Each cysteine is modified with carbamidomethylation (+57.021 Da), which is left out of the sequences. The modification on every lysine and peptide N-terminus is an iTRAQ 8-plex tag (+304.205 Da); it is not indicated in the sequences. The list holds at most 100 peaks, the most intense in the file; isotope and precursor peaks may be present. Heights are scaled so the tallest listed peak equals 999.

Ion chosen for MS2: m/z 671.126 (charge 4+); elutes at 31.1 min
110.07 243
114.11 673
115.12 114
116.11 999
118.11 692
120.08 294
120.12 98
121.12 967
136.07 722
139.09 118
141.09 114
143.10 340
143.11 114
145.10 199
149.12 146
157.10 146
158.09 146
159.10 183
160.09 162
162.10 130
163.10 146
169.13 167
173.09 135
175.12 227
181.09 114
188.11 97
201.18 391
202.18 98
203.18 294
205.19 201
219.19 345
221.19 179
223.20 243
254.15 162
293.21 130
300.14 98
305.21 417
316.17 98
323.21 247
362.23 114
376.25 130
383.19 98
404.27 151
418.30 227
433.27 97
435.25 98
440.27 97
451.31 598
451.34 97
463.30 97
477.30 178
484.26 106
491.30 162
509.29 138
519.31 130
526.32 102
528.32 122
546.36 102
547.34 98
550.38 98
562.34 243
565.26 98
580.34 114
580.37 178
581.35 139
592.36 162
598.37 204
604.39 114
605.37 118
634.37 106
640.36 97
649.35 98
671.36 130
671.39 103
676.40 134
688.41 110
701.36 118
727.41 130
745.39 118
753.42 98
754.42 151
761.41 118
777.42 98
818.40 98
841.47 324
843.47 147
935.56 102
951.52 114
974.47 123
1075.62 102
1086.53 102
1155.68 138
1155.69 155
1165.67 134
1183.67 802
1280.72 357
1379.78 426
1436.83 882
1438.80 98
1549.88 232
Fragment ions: 451.31 -> y1; 580.37 -> y2; 841.47 -> y4; 477.30 -> b3(2+); 1183.67 -> b5; 1280.72 -> b6; 1379.78 -> b7; 1436.83 -> b8; 1549.88 -> b9; 562.34 -> y2-H2O; 951.52 -> y5-H2O; 935.56 -> b3-H2O; 519.31 -> b4-NH3(2+); 1165.67 -> b5-H2O; 1155.68 -> a5; 254.15 -> int(PVG); 383.19 -> int(EPVG); 136.07 -> Y immonium; 114.11 -> reporter; 115.12 -> reporter; 116.11 -> reporter; 118.11 -> reporter; 120.12 -> reporter; 121.12 -> reporter
Possible identities:
  KSETEPVGIYQNFEK | 99%
Molecular formula: C100[13C]21H193N28[15N]3O36 | Calculated mass: 2680.4840 Da | Share of listed intensity explained: 45% | Cleavages seen: 9 of 14 | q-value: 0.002 | Source protein: protein kinase C (PRKCQ, A0ABI7YZR1) | Species: Felis catus | Precursor neutral mass: 2680.475 Da

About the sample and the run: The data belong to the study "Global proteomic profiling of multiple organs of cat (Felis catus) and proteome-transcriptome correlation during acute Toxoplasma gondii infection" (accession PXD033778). Material from Felis catus was analysed. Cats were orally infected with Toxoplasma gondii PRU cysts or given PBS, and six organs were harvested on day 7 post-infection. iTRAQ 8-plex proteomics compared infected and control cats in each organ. Sample details: time: 7 days post-infection. The peptides result from digestion with trypsin. Run on TripleTOF 5600.